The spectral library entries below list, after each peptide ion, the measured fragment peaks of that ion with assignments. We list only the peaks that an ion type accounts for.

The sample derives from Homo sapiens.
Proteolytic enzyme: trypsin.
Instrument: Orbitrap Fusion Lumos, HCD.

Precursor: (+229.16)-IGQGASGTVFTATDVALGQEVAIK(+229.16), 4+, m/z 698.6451
120.080  383 <F immonium>
173.128  58 <internal-TV-CO>
201.122  92 <internal-TV>
229.119  68 <internal-EV>
230.170  420 <whole tag>
315.130  57 <internal-GQE>
343.256  70 <b1>
376.276  999 <y1>
489.361  537 <y2>
528.336  60 <b3>
560.399  739 <y3>
656.395  276 <b5>
659.467  358 <y4>
743.425  102 <b6>
788.510  153 <y5>
800.450  170 <b7>
873.502  62 <a8>
883.485  349 <b8-H2O>
901.496  332 <b8>
972.567  87 <a9>
973.591  261 <y7>
982.550  82 <b9-H2O>
1000.565  381 <b9>
1086.677  78 <y8>
1147.636  107 <b10>
Confidence: 99%

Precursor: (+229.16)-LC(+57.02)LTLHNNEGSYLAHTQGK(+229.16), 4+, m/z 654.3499
110.071  999 <H immonium>
136.075  115 <Y immonium>
209.103  61 <internal-AH>
230.170  236 <whole tag>
239.114  45 <internal-HT>
252.109  62 <internal-HN>
343.255  73 <b1>
376.278  138 <y1>
391.231  164 <y5-H2O 2+>
400.236  120 <y5 2+>
433.299  400 <y2>
435.757  39 <y6 2+>
484.285  106 <b6 2+>
503.287  172 <b2>
541.309  142 <b7 2+>
544.333  113 <y3-NH3>
561.358  416 <y3>
588.374  43 <a3>
598.329  94 <b8 2+>
616.372  177 <b3>
636.853  45 <y10-H2O 2+>
645.856  78 <y10 2+>
650.102  121 <prec-NH3 4+>
650.351  77 <prec-NH3 4+ 13C>
662.407  545 <y4>
662.851  128 <b9 2+>
689.422  52 <a4>
691.361  100 <b10 2+>
699.409  139 <b4-H2O>
717.418  507 <b4>
725.872  263 <b11-H2O 2+>
734.878  179 <b11 2+>
767.404  51 <y12 2+>
781.455  72 <y5-H2O>
799.462  185 <y5>
807.407  215 <b12-H2O 2+>
812.491  123 <b5-H2O>
815.419  50 <y13-H2O 2+>
816.413  123 <b12 2+>
824.424  61 <y13 2+>
830.505  457 <b5>
852.491  40 <y6-H2O>
870.503  130 <y6>
872.954  66 <b13 2+>
908.474  59 <b14 2+>
967.564  63 <b6>
Confidence: 99%

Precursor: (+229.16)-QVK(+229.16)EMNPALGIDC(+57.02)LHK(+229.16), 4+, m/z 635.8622
110.071  221 <H immonium>
133.043  69 <C(cam) immonium>
230.170  430 <whole tag>
257.171  414 <y2 2+>
313.711  56 <y3 2+>
330.232  53 <a1>
358.228  286 <b1>
376.276  742 <y1>
393.730  126 <y4 2+>
407.780  67 <b3 2+>
451.241  87 <y5 2+>
457.298  47 <b2>
472.303  184 <b4 2+>
513.334  624 <y2>
536.297  61 <y7 2+>
537.823  130 <b5 2+>
594.844  999 <b6 2+>
626.418  161 <y3>
631.359  81 <prec-H2O 4+>
631.605  88 <prec-NH3 4+>
643.372  156 <b7 2+>
676.882  79 <y10 2+>
678.888  734 <b8 2+>
735.430  294 <b9 2+>
763.941  578 <b10 2+>
786.448  138 <y4>
820.485  106 <b11 2+>
877.995  367 <b12 2+>
901.477  174 <y5>
958.010  101 <b13 2+>
1014.553  73 <y6>
1071.582  117 <y7>
1188.690  74 <b6>
Confidence: 99%

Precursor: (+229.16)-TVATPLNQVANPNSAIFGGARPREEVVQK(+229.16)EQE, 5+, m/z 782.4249
183.148  80 <internal-PL-CO>
211.143  52 <internal-PL>
212.101  66 <internal-NP>
230.169  62 <whole tag>
243.108  112 <internal-NQ>
325.186  164 <internal-PLN>
331.216  44 <b1>
370.171  50 <internal-PNSA>
430.284  103 <b2>
453.246  82 <internal-PLNQ>
501.323  287 <b3>
574.375  61 <a4>
584.360  273 <b4-H2O>
602.371  999 <b4>
734.395  49 <y17 3+>
784.513  56 <a6>
787.091  71 <y19 3+>
800.431  59 <y11 2+>
812.509  390 <b6>
825.100  63 <y20 3+>
857.457  689 <y21 3+>
895.473  269 <y22 3+>
919.150  697 <y23 3+>
926.550  159 <b7>
952.174  252 <y24 3+>
962.512  96 <y15-NH3 2+>
994.856  58 <y25 3+>
1032.879  87 <y26 3+>
1036.043  119 <y16-NH3 2+>
1044.552  47 <y16 2+>
1054.607  66 <b8>
1088.612  44 <y7>
1092.580  51 <y17-NH3 2+>
1101.098  49 <y17 2+>
1171.632  66 <y19-NH3 2+>
1180.133  65 <y19 2+>
1228.643  74 <y20-NH3 2+>
1277.180  53 <y21-NH3 2+>
1285.689  88 <y21 2+>
Confidence: 99%

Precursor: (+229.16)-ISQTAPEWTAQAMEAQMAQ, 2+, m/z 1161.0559
147.076  101 <y1>
159.091  69 <W immonium>
175.089  40 <internal-AM-CO>
200.102  120 <y2-H2O>
201.086  31 <y2-NH3>
203.084  43 <internal-AM>
218.113  76 <y2>
227.102  44 <internal-PE>
230.169  103 <whole tag>
260.105  50 <internal-QM>
261.090  73 <internal-ME>
271.140  48 <internal-AQA>
301.152  35 <internal-QTA>
311.135  64 <internal-EAQ-H2O>
329.144  49 <internal-EAQ>
331.143  111 <y3-H2O>
332.127  86 <y3-NH3>
343.255  102 <b1>
349.154  66 <y3>
402.181  50 <internal-AQAM>
413.182  51 <internal-PEW>
430.285  51 <b2>
459.203  36 <y4-H2O>
460.187  92 <y4-NH3>
531.225  55 <y5-NH3>
558.345  111 <b3>
631.398  43 <a4>
659.393  271 <b4>
702.436  90 <a5>
712.422  85 <b5-H2O>
713.324  94 <internal-PEWTAQ>
730.430  999 <b5>
928.528  36 <a7>
956.525  441 <b7>
1114.602  90 <a8>
1142.603  212 <b8>
1225.640  49 <b9-H2O>
1243.645  175 <b9>
1296.670  40 <b10-H2O>
1314.689  168 <b10>
1442.744  125 <b11>
1513.782  89 <b12>
Confidence: 99%